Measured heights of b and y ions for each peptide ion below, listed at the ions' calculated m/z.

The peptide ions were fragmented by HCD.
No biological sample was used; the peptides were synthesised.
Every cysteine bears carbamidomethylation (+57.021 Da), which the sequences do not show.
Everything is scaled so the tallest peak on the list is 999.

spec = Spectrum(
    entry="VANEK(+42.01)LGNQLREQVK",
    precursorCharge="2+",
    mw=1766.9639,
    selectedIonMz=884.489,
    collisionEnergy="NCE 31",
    MZ=[147.113, 171.113, 246.181, 285.156, 414.198, 584.304, 659.383, 677.894, 697.873, 742.415, 761.902, 772.468, 799.436, 834.955, 1014.569, 1071.591, 1184.675, 1354.780, 1394.739, 1522.797],
    int=[50, 50, 80, 180, 360, 170, 210, 240, 80, 90, 80, 180, 310, 200, 150, 999, 629, 180, 80, 90],
    ion=["y1", "b2", "y2", "b3", "b4", "b5", "y5", "y11^2+", "b12^2+", "y12^2+", "b13^2+", "y6", "y13^2+", "y14^2+", "y8", "y9", "y10", "y11", "b12", "b13"]
)

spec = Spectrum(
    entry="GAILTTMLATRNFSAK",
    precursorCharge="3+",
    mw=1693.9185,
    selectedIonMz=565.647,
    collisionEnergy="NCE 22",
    MZ=[129.066, 242.150, 355.234, 447.743, 456.282, 504.285, 569.805, 620.329, 670.853, 727.395, 783.937],
    int=[30, 240, 80, 10, 40, 20, 50, 190, 999, 929, 200],
    ion=["b2", "b3", "b4", "y8^2+", "b5", "y9^2+", "y10^2+", "y11^2+", "y12^2+", "y13^2+", "y14^2+"]
)

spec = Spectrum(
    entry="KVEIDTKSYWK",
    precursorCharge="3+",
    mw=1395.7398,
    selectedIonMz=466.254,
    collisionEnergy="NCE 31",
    MZ=[147.113, 228.171, 333.192, 356.195, 357.213, 406.719, 451.253, 464.232, 470.297, 496.255, 520.774, 583.287, 585.324, 634.830, 686.372, 711.382, 812.430, 927.457, 1040.541],
    int=[805, 83, 250, 83, 111, 999, 28, 55, 55, 111, 139, 805, 582, 277, 55, 139, 83, 111, 83],
    ion=["y1", "b2", "y2", "y5^2+", "b3", "y6^2+", "b8^2+", "y7^2+", "b4", "y3", "y8^2+", "y4", "b5", "y10^2+", "b6", "y5", "y6", "y7", "y8"]
)

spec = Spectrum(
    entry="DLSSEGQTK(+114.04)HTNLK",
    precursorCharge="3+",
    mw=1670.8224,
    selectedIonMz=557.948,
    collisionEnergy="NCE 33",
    MZ=[147.113, 229.118, 260.197, 316.150, 374.240, 427.746, 475.287, 478.270, 542.299, 570.810, 612.346, 635.331, 649.802, 678.847, 722.363, 854.484, 955.532, 1083.591, 1140.612, 1298.597],
    int=[220, 519, 140, 90, 150, 10, 240, 60, 40, 380, 290, 260, 70, 340, 999, 150, 240, 30, 90, 40],
    ion=["y1", "b2", "y2", "b3", "y3", "y6^2+", "y4", "y7^2+", "y8^2+", "y9^2+", "y5", "y10^2+", "b11^2+", "y11^2+", "y12^2+", "y6", "y7", "y8", "y9", "b11"]
)

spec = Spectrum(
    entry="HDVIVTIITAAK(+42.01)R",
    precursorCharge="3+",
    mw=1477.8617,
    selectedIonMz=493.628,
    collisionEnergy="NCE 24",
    MZ=[175.119, 294.677, 333.184, 345.224, 351.219, 389.727, 416.262, 446.269, 465.246, 487.299, 496.792, 564.314, 588.346, 665.362, 701.430, 778.446, 814.515, 891.530],
    int=[30, 130, 40, 30, 130, 40, 300, 50, 90, 440, 110, 110, 999, 360, 350, 350, 30, 40],
    ion=["y1", "y5^2+", "b6^2+", "y2", "y6^2+", "b7^2+", "y3", "b8^2+", "b4", "y4", "b9^2+", "b5", "y5", "b6", "y6", "b7", "y7", "b8"]
)

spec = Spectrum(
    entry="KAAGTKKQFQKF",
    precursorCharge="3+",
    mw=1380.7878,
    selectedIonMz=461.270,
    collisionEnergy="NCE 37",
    MZ=[166.086, 200.139, 294.181, 422.240, 429.246, 480.785, 527.806, 544.814, 556.317, 557.341, 569.308, 591.835, 627.354, 697.367, 825.462, 953.557],
    int=[823, 176, 999, 118, 176, 118, 176, 352, 176, 294, 176, 235, 352, 118, 176, 59],
    ion=["y1", "b2", "y2", "y3", "b5", "b9^2+", "y8^2+", "b10^2+", "y9^2+", "b6", "y4", "y10^2+", "y11^2+", "y5", "y6", "y7"]
)

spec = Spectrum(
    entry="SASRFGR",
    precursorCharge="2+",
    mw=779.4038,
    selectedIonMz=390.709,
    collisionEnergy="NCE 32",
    MZ=[159.076, 175.119, 232.140, 246.108, 268.159, 311.675, 347.193, 379.209, 402.210, 622.342],
    int=[999, 710, 237, 26, 79, 210, 158, 946, 184, 26],
    ion=["b2", "y1", "y2", "b3", "y4^2+", "y5^2+", "y6^2+", "y3", "b4", "y5"]
)

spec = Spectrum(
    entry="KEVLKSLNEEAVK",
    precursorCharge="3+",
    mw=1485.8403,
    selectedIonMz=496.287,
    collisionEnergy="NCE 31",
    MZ=[147.113, 246.181, 258.145, 317.218, 343.216, 357.213, 399.758, 401.719, 446.261, 470.297, 509.282, 521.301, 575.304, 585.822, 598.392, 621.340, 670.875, 679.880, 689.346, 802.430, 889.463, 1017.557, 1130.642, 1241.674],
    int=[999, 187, 94, 156, 62, 156, 62, 31, 156, 281, 406, 62, 219, 125, 125, 250, 375, 968, 531, 187, 437, 125, 31, 31],
    ion=["y1", "y2", "b2", "y3", "b6^2+", "b3", "b7^2+", "y7^2+", "y4", "b4", "y9^2+", "b9^2+", "y5", "b10^2+", "b5", "b11^2+", "b12^2+", "y12^2+", "y6", "y7", "y8", "y9", "y10", "b11"]
)

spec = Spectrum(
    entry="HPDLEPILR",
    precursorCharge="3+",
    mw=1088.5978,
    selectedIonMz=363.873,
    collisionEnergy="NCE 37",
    MZ=[175.119, 235.119, 249.674, 288.203, 350.146, 401.287, 463.230, 498.340, 592.273],
    int=[999, 584, 132, 754, 415, 584, 641, 961, 75],
    ion=["y1", "b2", "y4^2+", "y2", "b3", "y3", "b4", "y4", "b5"]
)

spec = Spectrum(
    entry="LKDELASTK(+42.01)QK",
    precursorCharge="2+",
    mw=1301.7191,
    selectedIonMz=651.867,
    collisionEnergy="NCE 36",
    MZ=[147.113, 242.186, 275.171, 357.213, 445.277, 486.256, 546.325, 595.325, 599.340, 633.357, 670.377, 704.394, 817.478, 946.520, 1061.547],
    int=[140, 300, 190, 250, 420, 100, 310, 370, 20, 669, 30, 849, 400, 330, 999],
    ion=["y1", "b2", "y2", "b3", "y3", "b4", "y4", "y10^2+", "b5", "y5", "b6", "y6", "y7", "y8", "y9"]
)

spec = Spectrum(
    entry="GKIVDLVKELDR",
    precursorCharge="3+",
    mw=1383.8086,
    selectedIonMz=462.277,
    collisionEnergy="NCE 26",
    MZ=[175.119, 186.124, 290.146, 299.208, 330.687, 380.222, 398.276, 403.230, 436.764, 491.800, 494.277, 513.303, 532.273, 543.811, 600.353, 605.856, 626.387, 660.367, 725.456, 759.436, 872.520, 987.547],
    int=[140, 519, 30, 120, 190, 40, 30, 70, 240, 20, 180, 70, 180, 450, 999, 30, 60, 150, 30, 40, 10, 50],
    ion=["y1", "b2", "y2", "b3", "y5^2+", "y6^2+", "b4", "y3", "y7^2+", "b9^2+", "y8^2+", "b5", "y4", "y9^2+", "y10^2+", "b11^2+", "b6", "y5", "b7", "y6", "y7", "y8"]
)

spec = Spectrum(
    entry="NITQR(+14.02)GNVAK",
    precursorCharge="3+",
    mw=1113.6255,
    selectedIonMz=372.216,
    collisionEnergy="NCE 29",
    MZ=[147.113, 218.150, 228.134, 317.218, 329.703, 393.733, 444.257, 449.249, 488.283, 500.799, 684.379, 897.490],
    int=[370, 260, 60, 30, 60, 360, 999, 120, 60, 100, 20, 20],
    ion=["y1", "y2", "b2", "y3", "y6^2+", "y7^2+", "y8^2+", "b8^2+", "y5", "y9^2+", "b6", "b8"]
)

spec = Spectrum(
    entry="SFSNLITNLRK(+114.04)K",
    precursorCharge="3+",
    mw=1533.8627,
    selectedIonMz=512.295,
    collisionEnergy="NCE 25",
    MZ=[235.108, 322.140, 437.267, 493.809, 549.267, 550.351, 607.372, 650.888, 724.423, 873.526],
    int=[110, 10, 50, 120, 10, 70, 110, 999, 30, 20],
    ion=["b2", "b3", "y6^2+", "y7^2+", "b5", "y8^2+", "y9^2+", "y10^2+", "y11^2+", "y6"]
)